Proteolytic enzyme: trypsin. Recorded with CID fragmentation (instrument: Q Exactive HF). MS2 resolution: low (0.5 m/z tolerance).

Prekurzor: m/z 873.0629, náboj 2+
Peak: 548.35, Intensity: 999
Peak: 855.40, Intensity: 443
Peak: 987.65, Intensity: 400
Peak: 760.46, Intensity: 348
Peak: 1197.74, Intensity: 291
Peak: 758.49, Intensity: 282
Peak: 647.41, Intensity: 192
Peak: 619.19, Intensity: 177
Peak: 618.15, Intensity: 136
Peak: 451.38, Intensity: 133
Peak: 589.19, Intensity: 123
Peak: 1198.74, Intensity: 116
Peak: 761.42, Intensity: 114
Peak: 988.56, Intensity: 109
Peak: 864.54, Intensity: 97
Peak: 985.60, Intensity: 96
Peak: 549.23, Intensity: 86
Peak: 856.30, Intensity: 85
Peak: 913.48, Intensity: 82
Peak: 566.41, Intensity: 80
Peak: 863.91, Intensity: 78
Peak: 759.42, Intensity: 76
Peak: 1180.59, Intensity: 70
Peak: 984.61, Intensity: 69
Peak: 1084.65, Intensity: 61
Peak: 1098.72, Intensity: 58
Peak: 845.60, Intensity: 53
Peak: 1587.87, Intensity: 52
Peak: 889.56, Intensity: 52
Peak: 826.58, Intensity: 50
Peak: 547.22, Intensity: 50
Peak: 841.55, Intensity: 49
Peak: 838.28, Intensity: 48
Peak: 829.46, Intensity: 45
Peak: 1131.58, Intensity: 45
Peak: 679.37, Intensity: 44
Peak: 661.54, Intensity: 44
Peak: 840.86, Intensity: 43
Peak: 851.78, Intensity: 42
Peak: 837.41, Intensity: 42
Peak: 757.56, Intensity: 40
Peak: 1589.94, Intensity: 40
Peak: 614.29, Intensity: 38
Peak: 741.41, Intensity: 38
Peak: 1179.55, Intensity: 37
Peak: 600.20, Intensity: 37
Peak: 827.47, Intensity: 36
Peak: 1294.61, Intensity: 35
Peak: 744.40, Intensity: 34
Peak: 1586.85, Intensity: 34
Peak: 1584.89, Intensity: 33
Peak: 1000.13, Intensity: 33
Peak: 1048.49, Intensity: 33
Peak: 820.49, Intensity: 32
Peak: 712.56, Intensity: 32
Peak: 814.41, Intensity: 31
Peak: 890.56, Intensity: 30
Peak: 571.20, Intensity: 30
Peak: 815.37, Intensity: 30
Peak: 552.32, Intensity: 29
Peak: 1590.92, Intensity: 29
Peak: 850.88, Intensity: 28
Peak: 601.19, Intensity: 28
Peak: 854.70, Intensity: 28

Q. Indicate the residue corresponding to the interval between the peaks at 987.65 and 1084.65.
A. The gap is 97.00, which matches proline (P), residue mass 97.05.

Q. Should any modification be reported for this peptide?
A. Yes. Modification entry: a TMTpro tag on the N-terminus and a TMTpro tag on K11.

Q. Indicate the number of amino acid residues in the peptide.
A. Its length is 11 residues.

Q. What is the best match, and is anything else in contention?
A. (+304.21)-SGVVLLNPIPK(+304.21) (confidence 0.99)

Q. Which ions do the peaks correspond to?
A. 451.38 = y1; 661.54 = y3; 758.49 = y4; 985.60 = y6; 1098.72 = y7; 647.41 = b4; 760.46 = b5; 987.65 = b7; 1084.65 = b8; 741.41 = y4-NH3; 845.60 = a6; 548.35 = y2 or b3; 1197.74 = y8 or b9; 759.42 = y4 isotope; 761.42 = b5 isotope; 988.56 = b7 isotope

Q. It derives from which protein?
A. Tyrosine-protein kinase Fer (FER, P16591), residues 542 to 552.